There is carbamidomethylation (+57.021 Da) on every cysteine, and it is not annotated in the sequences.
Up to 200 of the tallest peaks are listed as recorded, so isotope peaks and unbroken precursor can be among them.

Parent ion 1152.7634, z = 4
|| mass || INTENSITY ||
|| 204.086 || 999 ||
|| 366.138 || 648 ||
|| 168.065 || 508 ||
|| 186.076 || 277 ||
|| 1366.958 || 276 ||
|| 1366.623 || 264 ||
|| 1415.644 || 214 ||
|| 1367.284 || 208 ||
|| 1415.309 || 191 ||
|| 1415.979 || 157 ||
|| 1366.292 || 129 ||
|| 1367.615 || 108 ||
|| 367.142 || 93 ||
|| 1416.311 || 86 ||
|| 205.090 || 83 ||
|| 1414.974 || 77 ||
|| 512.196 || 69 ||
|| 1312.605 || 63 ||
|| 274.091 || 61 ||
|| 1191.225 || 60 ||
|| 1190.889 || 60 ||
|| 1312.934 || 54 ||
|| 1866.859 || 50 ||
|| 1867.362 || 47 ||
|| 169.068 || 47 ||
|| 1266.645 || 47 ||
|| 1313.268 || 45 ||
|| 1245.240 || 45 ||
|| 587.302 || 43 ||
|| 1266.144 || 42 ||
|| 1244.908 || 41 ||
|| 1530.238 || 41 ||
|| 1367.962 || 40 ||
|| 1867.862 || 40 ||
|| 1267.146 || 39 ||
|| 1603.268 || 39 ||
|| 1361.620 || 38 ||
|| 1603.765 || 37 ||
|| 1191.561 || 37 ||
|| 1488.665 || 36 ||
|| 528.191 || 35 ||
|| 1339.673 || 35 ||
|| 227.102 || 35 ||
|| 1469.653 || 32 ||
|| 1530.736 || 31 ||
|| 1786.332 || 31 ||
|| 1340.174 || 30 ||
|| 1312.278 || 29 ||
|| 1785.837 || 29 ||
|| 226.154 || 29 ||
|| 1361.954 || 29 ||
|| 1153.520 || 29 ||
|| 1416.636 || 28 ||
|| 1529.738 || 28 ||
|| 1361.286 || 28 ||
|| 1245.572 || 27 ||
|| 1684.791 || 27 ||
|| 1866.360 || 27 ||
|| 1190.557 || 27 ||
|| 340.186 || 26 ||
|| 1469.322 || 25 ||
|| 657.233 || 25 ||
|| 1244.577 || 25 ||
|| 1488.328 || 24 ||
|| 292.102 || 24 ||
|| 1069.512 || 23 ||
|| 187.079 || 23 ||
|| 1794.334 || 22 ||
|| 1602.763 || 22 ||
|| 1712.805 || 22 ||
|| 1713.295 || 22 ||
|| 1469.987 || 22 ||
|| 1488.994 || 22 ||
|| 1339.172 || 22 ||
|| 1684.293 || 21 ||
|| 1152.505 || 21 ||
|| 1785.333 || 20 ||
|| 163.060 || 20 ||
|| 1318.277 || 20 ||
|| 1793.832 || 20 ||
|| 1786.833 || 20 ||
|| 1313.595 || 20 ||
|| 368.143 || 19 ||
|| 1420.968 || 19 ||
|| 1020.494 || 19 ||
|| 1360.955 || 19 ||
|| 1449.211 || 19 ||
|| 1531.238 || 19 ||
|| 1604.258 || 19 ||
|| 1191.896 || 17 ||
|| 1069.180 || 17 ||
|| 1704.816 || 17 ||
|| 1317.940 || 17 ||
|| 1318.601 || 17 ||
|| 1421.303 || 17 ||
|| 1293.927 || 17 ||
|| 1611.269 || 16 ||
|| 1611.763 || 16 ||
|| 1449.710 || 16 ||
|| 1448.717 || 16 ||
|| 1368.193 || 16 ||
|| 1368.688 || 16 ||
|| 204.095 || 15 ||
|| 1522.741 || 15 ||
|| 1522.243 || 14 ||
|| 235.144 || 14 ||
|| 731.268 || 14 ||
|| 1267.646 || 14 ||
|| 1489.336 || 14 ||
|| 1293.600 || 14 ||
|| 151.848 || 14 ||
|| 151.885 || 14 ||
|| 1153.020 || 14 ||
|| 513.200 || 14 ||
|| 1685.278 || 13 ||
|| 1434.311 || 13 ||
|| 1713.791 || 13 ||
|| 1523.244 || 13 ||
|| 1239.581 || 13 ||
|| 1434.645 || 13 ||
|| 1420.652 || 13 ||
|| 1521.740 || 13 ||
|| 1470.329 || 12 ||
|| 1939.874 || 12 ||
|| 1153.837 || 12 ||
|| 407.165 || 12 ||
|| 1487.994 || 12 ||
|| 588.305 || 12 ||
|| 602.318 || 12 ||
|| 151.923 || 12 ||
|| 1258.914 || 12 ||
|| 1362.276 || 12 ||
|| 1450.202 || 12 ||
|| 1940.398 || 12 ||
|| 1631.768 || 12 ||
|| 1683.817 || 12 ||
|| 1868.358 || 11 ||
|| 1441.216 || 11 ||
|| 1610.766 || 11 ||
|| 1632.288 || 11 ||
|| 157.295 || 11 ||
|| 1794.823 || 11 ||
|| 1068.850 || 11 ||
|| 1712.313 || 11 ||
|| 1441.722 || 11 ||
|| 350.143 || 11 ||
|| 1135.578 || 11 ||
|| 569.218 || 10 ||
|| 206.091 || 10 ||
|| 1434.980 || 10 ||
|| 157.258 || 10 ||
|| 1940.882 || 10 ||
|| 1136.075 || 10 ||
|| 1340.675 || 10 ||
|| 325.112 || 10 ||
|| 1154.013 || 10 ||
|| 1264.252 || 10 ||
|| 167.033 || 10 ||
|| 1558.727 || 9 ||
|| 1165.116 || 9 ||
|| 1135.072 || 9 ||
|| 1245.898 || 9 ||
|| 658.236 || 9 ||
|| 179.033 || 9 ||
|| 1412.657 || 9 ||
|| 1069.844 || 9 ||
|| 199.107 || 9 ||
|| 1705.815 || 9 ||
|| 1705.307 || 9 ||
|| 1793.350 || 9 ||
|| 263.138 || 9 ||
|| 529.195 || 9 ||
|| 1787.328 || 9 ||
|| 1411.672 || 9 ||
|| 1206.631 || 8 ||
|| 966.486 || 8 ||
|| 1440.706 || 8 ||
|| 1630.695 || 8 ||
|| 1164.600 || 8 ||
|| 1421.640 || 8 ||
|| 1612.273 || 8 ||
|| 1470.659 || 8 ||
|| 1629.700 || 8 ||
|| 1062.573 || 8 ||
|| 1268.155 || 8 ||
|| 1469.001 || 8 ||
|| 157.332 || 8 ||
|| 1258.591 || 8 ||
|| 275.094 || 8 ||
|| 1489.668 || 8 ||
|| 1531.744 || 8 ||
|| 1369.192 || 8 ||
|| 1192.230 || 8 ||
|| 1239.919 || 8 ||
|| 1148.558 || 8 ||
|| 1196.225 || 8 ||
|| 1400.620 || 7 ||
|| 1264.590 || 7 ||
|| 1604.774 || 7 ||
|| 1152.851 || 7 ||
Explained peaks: no ion series assigned
Candidate peptides: unassigned
Neutral mass: 4607.024 Da

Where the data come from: The peptides result from digestion with trypsin. Method used for fragmentation: HCD.